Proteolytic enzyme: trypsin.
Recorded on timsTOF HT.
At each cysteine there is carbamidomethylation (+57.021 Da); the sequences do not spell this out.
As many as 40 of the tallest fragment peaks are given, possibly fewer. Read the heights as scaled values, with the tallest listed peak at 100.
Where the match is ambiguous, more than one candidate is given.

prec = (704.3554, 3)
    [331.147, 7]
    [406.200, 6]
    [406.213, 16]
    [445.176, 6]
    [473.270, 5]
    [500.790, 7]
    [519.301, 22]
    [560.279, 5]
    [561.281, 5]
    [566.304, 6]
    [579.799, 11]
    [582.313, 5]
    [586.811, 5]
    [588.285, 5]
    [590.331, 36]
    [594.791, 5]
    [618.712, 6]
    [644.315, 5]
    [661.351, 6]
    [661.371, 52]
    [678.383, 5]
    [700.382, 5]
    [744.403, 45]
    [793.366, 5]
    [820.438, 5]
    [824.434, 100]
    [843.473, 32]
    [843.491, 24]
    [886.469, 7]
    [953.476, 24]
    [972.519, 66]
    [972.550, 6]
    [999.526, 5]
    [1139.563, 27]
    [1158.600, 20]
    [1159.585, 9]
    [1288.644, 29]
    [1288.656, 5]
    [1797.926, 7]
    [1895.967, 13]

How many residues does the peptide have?
Residues: 18.

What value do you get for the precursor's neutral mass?
A neutral mass of 2110.044 Da follows from (m/z − 1.00728) × 3.

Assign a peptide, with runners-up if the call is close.
FRLPTEVEWEYAALGMAK
Match confidence: 99%

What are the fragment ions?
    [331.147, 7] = unassigned
    [406.200, 6] = unassigned
    [406.213, 16] = y4
    [445.176, 6] = int(EWE)
    [473.270, 5] = unassigned
    [500.790, 7] = unassigned
    [519.301, 22] = y5
    [560.279, 5] = unassigned
    [561.281, 5] = y10-18^2+
    [566.304, 6] = unassigned
    [579.799, 11] = b9^2+
    [582.313, 5] = unassigned
    [586.811, 5] = unassigned
    [588.285, 5] = unassigned
    [590.331, 36] = y6
    [594.791, 5] = unassigned
    [618.712, 6] = unassigned
    [644.315, 5] = b10^2+
    [661.351, 6] = unassigned
    [661.371, 52] = y7
    [678.383, 5] = unassigned
    [700.382, 5] = unassigned
    [744.403, 45] = b6
    [793.366, 5] = unassigned
    [820.438, 5] = unassigned
    [824.434, 100] = y8
    [843.473, 32] = b7
    [843.491, 24] = unassigned
    [886.469, 7] = unassigned
    [953.476, 24] = y9
    [972.519, 66] = b8
    [972.550, 6] = unassigned
    [999.526, 5] = unassigned
    [1139.563, 27] = y10
    [1158.600, 20] = b9
    [1159.585, 9] = unassigned
    [1288.644, 29] = unassigned
    [1288.656, 5] = unassigned
    [1797.926, 7] = unassigned
    [1895.967, 13] = unassigned

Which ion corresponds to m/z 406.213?
For m/z 406.213, the assignment is y4: the last 4 residues (GMAK), charge 1+.

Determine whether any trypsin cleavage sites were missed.
The peptide has 1, after R2.

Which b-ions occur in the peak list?
b6, b7, b8, b9 and b10.

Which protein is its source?
Gliding motility lipoprotein GldJ (gldJ, A0A3M7TE84), residues 261 to 278.